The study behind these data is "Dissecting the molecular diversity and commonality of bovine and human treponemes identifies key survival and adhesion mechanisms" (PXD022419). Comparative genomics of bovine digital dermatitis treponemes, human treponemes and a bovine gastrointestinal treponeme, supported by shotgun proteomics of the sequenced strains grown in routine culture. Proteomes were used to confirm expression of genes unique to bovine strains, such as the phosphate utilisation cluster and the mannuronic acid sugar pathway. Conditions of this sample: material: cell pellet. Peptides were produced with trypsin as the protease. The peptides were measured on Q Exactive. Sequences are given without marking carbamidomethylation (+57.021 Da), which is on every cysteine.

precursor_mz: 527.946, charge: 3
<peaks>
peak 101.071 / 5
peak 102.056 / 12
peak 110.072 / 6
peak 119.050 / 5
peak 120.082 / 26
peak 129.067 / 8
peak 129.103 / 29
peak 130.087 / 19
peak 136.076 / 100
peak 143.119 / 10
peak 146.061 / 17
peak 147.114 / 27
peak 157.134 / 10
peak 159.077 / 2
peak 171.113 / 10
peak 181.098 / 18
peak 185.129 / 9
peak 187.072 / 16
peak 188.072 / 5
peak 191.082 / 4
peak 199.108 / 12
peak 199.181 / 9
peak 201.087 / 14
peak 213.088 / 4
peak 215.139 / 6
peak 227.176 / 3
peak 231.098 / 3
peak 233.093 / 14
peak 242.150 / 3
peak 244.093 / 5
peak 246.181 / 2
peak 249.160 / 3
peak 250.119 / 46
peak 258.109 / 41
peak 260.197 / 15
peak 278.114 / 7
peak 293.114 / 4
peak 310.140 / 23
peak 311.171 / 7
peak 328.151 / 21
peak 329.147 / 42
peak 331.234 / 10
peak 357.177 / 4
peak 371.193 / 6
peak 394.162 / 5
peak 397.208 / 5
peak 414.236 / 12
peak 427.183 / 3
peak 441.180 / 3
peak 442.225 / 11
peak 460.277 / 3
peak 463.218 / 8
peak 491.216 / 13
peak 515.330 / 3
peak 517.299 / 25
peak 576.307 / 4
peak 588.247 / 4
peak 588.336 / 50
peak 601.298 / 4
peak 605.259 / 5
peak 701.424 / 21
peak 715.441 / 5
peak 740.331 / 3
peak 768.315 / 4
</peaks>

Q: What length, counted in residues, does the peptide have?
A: The peptide is 14 residues long.

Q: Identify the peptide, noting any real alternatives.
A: NYPTEYLIAGEAIK
Estimated probability: 99%

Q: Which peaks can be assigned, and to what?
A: 102.056 (E immonium) | 129.103 (y1-H2O) | 130.087 (y1-NH3) | 136.076 (Y immonium) | 147.114 (y1) | 242.150 (int IAG) | 250.119 (a2) | 258.109 (int AGE) | 260.197 (y2) | 278.114 (b2) | 310.140 (int PTE-H2O) | 328.151 (int PTE) | 329.147 (int AGEA) | 331.234 (y3) | 371.193 (int IAGE) | 394.162 (int TEY) | 460.277 (y4) | 491.216 (int YPTE) | 517.299 (y5) | 588.336 (y6) | 605.259 (b5) | 701.424 (y7) | 740.331 (a6) | 768.315 (b6)